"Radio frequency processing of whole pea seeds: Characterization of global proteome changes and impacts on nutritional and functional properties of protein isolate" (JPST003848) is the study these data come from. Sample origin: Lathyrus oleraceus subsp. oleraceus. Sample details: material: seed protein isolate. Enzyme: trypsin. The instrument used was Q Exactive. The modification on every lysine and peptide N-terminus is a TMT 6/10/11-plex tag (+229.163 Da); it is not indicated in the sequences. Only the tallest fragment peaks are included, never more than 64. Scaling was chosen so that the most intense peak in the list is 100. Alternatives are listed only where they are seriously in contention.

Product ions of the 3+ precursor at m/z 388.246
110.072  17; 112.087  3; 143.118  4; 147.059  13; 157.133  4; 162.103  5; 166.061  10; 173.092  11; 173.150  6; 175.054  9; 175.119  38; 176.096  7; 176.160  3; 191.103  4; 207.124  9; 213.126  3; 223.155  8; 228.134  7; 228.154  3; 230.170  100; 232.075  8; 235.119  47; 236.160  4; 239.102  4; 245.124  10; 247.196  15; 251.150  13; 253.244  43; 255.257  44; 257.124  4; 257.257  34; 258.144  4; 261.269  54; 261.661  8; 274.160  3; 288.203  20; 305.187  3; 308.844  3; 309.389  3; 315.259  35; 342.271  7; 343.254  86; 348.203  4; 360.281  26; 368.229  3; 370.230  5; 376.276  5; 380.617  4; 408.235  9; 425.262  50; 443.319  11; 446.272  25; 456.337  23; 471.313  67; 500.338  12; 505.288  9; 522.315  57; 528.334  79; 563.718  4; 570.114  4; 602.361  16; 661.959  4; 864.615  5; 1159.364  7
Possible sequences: {"IQGIPHLR": "50%", "LQGLPHLR": "50%"}
Leucine and isoleucine cannot be told apart here.
Measured neutral mass: 1161.716 Da
Matched peaks for the first candidate:
imm H: 110.072
imm R-NH3: 112.087
y1: 175.119
int PH-CO: 207.124
int HL-CO: 223.155
cleaved tag: 230.170
int PH: 235.119
int HL: 251.150
y4^2: 261.661
y2: 288.203
a1: 315.259
b1: 343.254
int IPH: 348.203
y3-NH3: 408.235
y3: 425.262
a2: 443.319
b2: 471.313
a3: 500.338
y4-NH3: 505.288
y4: 522.315
b3: 528.334